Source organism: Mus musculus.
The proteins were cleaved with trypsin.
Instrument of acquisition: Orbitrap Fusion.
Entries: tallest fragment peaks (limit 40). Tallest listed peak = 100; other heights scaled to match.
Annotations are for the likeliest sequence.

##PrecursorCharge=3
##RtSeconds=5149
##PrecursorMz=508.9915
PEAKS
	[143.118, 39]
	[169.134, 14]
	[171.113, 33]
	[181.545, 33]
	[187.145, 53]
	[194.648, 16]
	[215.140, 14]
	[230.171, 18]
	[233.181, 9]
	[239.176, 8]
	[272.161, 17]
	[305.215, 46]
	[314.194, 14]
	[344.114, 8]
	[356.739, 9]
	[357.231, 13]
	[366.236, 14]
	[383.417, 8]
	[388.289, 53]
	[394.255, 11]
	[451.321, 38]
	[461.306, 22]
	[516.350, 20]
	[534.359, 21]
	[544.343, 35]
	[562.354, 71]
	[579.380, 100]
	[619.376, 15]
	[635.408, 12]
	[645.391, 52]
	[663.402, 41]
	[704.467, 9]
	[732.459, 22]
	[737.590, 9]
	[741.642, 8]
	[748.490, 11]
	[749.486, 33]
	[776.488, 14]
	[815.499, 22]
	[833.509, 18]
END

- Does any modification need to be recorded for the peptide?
  Yes (a TMTpro tag on K2 and a TMTpro tag on K9).

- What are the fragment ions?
  - 451.321: y1
- 579.380: y3
- 749.486: y5
- 562.354: b2
- 663.402: b3
- 776.488: b4
- 833.509: b5
- 732.459: y5-NH3
- 544.343: b2-H2O
- 645.391: b3-H2O
- 815.499: b5-H2O
- 534.359: a2
- 635.408: a3
- 748.490: a4
- 143.118: int. LG-CO
- 171.113: int. LG
- 187.145: int. TL-CO
- 215.140: int. TL
- 272.161: int. TLG
- 704.467: int. K(+304.21)TLG
- 305.215: cleaved tag

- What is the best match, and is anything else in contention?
  EK(+304.21)TLGLAGK(+304.21)
How sure: 99%
Close rivals: none in contention

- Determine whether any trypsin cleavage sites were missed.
  1 in total, after K2.